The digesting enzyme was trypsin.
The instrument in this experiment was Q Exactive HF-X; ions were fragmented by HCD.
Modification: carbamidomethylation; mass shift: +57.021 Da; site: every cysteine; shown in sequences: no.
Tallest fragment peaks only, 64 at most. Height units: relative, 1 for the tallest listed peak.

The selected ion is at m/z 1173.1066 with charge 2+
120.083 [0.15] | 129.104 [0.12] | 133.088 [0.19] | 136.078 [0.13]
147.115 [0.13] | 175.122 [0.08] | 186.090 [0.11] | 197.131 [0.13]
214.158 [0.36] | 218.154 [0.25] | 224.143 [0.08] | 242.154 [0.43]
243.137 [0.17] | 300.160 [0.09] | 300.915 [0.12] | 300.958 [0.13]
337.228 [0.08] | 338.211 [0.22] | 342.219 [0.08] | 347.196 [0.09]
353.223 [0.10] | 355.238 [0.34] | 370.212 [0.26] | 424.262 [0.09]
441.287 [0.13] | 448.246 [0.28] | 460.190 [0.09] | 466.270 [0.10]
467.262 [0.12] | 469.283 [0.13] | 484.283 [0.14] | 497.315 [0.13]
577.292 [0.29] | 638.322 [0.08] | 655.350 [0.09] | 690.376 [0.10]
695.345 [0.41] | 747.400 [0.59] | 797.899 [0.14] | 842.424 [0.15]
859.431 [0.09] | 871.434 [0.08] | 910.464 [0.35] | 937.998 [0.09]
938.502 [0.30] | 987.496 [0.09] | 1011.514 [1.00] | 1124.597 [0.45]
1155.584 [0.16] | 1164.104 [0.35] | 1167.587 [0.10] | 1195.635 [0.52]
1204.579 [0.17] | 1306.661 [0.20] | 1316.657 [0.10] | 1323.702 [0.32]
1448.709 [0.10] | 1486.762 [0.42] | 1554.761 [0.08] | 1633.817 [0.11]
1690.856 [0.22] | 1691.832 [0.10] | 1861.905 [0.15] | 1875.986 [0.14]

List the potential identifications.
{"QLLEGNGFYQAITYGLETEAK": "99%"}

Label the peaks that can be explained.
y1+ (147.115), y2+ (218.154), y3+ (347.196), y4+ (448.246), y5+ (577.292), y6+ (690.376), y7+ (747.400), y8+ (910.464), y9+ (1011.514), y10+ (1124.597), y11+ (1195.635), y12+ (1323.702), y13+ (1486.762), y15+ (1690.856), y17+ (1861.905), b2+ (242.154), b3+ (355.238), b4+ (484.283), b6+ (655.350), y1-H2O+ (129.104), y12-NH3+ (1306.661), b2-H2O+ (224.143), b3-H2O+ (337.228), b3-NH3+ (338.211), b4-H2O+ (466.270), b4-NH3+ (467.262), b6-NH3+ (638.322), b7-NH3+ (695.345), b8-NH3+ (842.424), b11-NH3+ (1204.579), a2+ (214.158), parent-H2O++ (1164.104), int. LE (243.137), int. LEG (300.160), imm(F) (120.083), imm(Y) (136.078)

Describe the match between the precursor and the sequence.
Expected m/z 1173.0866; deviation +17.0 ppm.

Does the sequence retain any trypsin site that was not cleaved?
There are none.

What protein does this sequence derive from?
Phenylalanine--tRNA ligase beta subunit (pheT, A0A1D2L887, Brochothrix thermosphacta), residues 509 to 529.